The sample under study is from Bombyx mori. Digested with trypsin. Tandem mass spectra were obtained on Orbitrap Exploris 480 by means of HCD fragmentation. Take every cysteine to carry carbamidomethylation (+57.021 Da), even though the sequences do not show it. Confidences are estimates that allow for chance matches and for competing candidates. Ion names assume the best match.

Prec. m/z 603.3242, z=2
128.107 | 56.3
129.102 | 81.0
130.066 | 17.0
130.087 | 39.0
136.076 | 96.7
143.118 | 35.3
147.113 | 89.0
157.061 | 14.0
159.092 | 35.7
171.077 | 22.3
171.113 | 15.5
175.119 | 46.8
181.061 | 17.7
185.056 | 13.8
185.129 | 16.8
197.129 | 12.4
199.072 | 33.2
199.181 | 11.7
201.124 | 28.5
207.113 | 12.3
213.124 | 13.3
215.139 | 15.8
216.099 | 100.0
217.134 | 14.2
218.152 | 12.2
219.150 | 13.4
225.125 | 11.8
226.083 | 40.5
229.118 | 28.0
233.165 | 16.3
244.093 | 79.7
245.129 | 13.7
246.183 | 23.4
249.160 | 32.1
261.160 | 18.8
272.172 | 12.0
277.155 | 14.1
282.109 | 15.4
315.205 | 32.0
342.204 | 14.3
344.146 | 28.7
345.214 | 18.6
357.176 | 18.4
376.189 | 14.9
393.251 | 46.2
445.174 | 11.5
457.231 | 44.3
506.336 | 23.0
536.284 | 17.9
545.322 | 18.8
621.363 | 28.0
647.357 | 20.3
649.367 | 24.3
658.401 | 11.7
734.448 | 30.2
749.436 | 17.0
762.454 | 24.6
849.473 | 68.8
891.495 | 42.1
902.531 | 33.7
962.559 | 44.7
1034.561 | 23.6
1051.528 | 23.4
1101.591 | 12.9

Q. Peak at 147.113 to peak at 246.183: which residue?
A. The gap is 99.070, which matches valine (V), residue mass 99.068.

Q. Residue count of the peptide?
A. 10 residues long.

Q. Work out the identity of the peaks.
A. 147.113 -> y1 +K, 246.183 -> y2 +V, 393.251 -> y3 +F, 506.336 -> y4 +I, 621.363 -> y5 +D, 734.448 -> y6 +L, 849.473 -> y7 +D, 962.559 -> y8 +L, 244.093 -> b2 +NE, 357.176 -> b3 +L, 129.102 -> y1-H2O, 130.087 -> y1-NH3, 226.083 -> b2-H2O, 216.099 -> a2, 342.204 -> int LDL, 344.146 -> int DLD, 376.189 -> int DIF, 457.231 -> int LDLD

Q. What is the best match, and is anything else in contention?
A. NELDLDIFVK (confident, 99%)

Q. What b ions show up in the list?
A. b2 and b3.

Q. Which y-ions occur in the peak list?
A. y1, y2, y3, y4, y5, y6, y7 and y8.

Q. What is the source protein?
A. Apolipophorins (A0A8R2AHC4), residues 732 to 741 (not unique: other genes encoding it, 2).